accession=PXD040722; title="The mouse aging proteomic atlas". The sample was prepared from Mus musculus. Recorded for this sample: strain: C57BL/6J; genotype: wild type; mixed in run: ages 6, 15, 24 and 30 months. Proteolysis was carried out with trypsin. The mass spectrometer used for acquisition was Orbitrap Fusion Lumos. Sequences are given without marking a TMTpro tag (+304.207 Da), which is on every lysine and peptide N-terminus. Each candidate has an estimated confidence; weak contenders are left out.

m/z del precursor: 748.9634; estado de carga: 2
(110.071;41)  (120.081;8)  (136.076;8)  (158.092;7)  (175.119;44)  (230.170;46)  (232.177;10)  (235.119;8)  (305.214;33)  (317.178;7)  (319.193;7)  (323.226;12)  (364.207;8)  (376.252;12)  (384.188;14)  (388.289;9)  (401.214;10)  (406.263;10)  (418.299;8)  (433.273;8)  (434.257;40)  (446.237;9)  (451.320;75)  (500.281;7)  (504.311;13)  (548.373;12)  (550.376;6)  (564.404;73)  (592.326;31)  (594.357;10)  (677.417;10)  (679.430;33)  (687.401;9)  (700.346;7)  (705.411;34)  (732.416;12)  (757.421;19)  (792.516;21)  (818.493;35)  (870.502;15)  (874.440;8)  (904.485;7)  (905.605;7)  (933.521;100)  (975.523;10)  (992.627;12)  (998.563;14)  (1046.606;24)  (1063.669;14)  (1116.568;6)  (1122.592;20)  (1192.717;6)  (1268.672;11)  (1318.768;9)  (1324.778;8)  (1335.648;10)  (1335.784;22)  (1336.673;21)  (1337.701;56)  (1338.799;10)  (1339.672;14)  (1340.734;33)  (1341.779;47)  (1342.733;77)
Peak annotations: 933.521 [b6], 451.320 [y1], 564.404 [y2], 434.257 [b1], 818.493 [b5], 705.411 [b4], 679.430 [y3], 305.214 [whole tag], 592.326 [b3], 1046.606 [b7], 792.516 [y4], 1063.669 [y7], 992.627 [y6], 677.417 [a4], 406.263 [a1], 687.401 [b4-H2O], 905.605 [y5]
Best hit: EASLLDIK, firm
Chemical formula: C55[13C]14H119N11[15N]4O20
Theoretical neutral mass: 1495.9107 Da
Precursor mass error: +1.0 ppm
Backbone bonds with an ion: 7 of 7
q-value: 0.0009
Protein: ELKS/Rab6-interacting/CAST family member 1 (Erc1, Q99MI1)
Precursor neutral mass: 1495.912 Da